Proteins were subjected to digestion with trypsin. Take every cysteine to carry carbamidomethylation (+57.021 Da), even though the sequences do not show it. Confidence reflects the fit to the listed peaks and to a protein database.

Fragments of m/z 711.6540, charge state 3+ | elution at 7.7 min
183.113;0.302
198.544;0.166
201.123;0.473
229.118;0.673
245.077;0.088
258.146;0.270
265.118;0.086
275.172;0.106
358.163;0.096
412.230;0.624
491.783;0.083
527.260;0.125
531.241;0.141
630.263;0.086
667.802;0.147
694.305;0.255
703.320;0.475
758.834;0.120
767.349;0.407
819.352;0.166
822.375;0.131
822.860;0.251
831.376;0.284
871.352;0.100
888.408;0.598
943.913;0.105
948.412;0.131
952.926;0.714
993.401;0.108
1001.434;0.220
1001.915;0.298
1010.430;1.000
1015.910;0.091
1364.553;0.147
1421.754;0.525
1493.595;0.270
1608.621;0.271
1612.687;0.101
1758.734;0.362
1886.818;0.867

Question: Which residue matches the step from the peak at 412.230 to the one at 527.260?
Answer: The two peaks differ by 115.030; this matches aspartate (D), residue mass 115.027.

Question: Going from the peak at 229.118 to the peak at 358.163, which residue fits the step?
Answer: Measured gap 129.045 versus residue mass 129.043: a match to glutamate (E).

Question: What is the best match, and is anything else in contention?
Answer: {"LDENQQATREEYEDHQK": "high"}

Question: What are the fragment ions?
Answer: 201.123 = a2 | 229.118 = b2 | 245.077 = internal DE | 258.146 = y2-NH3 | 275.172 = y2 | 358.163 = b3 | 412.230 = y3 | 527.260 = y4 | 667.802 = y10²⁺ | 694.305 = y11-H2O²⁺ | 703.320 = y11²⁺ | 758.834 = y12-NH3²⁺ | 767.349 = y12²⁺ | 819.352 = y6 | 822.375 = y13-H2O²⁺ | 822.860 = y13-NH3²⁺ | 831.376 = y13²⁺ | 888.408 = y14²⁺ | 943.913 = y15-H2O²⁺ | 948.412 = y7 | 952.926 = y15²⁺ | 1001.434 = y16-H2O²⁺ | 1001.915 = y16-NH3²⁺ | 1010.430 = y16²⁺ | 1758.734 = y14-NH3 | 1886.818 = y15-H2O

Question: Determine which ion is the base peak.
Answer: Identity of m/z 1010.430: y16²⁺ - the last 16 residues (DENQQATREEYEDHQK), charge 2+.

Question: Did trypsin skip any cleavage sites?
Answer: Count: 1. Location: after R9.

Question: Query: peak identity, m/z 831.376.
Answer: The m/z 831.376 peak is y13²⁺, meaning the last 13 residues (QQATREEYEDHQK), charge 2+.